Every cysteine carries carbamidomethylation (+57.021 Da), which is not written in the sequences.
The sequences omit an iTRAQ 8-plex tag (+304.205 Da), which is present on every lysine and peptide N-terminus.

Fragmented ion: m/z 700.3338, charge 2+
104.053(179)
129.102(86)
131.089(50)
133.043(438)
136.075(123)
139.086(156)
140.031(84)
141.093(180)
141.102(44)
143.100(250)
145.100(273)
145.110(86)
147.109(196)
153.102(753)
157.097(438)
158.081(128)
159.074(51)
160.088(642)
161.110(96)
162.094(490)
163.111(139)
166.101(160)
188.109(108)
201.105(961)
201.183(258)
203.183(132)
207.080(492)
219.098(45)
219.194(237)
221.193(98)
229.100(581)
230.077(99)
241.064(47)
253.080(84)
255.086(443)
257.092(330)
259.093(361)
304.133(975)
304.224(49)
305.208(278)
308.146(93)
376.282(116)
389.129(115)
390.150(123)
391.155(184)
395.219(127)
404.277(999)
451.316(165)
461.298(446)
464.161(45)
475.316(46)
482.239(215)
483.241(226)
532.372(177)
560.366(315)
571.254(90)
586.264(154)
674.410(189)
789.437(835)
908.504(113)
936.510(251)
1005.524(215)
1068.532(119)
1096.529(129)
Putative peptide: VGVNDFCPMG [99%]
Mods: only the fixed ones
Chemical formula: C53[13C]7H94N15[15N]O18S2
Monoisotopic mass: 1398.6579 Da
Bond coverage: 8 of 9
Species: Homo sapiens
Precursor neutral mass: 1398.653 Da
Specificity: one end was not made by the enzyme
Peak annotations:
104.053	M immonium
133.043	C(cam) immonium
207.080	y2+
304.133	y3+
376.282	a1+
389.129	int(CPM)
404.277	b1+
461.298	b2+
464.161	y4+
532.372	a3+
560.366	b3+
674.410	b4+
789.437	b5+
908.504	a6+
936.510	b6+
1096.529	b7+

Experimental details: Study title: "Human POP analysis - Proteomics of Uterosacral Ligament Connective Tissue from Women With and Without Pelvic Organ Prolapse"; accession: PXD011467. Derived from Homo sapiens. Sample conditions: material: uterosacral ligament connective tissue. Protein cleavage by trypsin. MS used: Q Exactive.